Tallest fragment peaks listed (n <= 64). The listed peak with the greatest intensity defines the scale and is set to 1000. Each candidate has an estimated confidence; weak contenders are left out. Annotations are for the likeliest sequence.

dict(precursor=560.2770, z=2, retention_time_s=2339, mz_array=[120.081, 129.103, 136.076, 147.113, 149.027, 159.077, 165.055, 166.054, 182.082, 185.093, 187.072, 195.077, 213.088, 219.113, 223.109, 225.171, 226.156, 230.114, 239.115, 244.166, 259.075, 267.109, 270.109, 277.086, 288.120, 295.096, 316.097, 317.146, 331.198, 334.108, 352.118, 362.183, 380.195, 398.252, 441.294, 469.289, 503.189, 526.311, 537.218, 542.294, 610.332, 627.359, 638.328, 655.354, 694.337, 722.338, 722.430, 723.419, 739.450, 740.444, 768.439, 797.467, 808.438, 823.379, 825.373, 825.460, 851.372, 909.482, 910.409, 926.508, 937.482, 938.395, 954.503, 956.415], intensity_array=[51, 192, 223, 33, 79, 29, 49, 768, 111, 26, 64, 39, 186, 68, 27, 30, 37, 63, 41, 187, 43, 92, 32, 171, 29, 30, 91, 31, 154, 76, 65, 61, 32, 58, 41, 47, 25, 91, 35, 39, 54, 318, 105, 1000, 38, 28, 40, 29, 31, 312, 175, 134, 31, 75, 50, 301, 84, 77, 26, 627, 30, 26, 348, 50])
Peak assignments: 166.054 -> y1, 295.096 -> y2, 352.118 -> y3, 398.252 -> b3, 469.289 -> b4, 526.311 -> b5, 655.354 -> b6, 768.439 -> b7, 825.460 -> b8, 954.503 -> b9, 277.086 -> y2-H2O, 288.120 -> y3-CH4SO, 334.108 -> y3-H2O, 638.328 -> b6-NH3, 808.438 -> b8-NH3, 937.482 -> b9-NH3, 441.294 -> a4, 627.359 -> a6, 740.444 -> a7, 797.467 -> a8, 926.508 -> a9, 159.077 -> internal GE-CO, 187.072 -> internal GE
Best match: RIQAGEIGEM[Oxidation], high, 99%
Mods: oxidation on M10
Elemental formula: C45H78N14O17S
Precursor mass error: +0.4 ppm
Matched intensity: 64%
Cleavages seen: 7 of 9
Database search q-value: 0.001
Taxon: Homo sapiens
Observed mass: 1118.539 Da
Residues whose order the peaks leave open: R1-Q3

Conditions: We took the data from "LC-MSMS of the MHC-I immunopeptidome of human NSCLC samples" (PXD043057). This sample is of Homo sapiens origin. Frozen tumor tissue homogenized in CHAPS lysis buffer; MHC I complexes immunoprecipitated with W6/32 antibody beads, acid-eluted, peptides desalted on C18 stage tips; label-free nanoLC-MS/MS (C18, positive mode) on Q Exactive HF or Orbitrap Exploris 480. Experimental condition: material: lung tumor tissue; clinical group: non-small cell lung carcinoma; extract: MHC class I immunoprecipitation (W6/32), eluted peptides. Enzyme: none (no digestion step).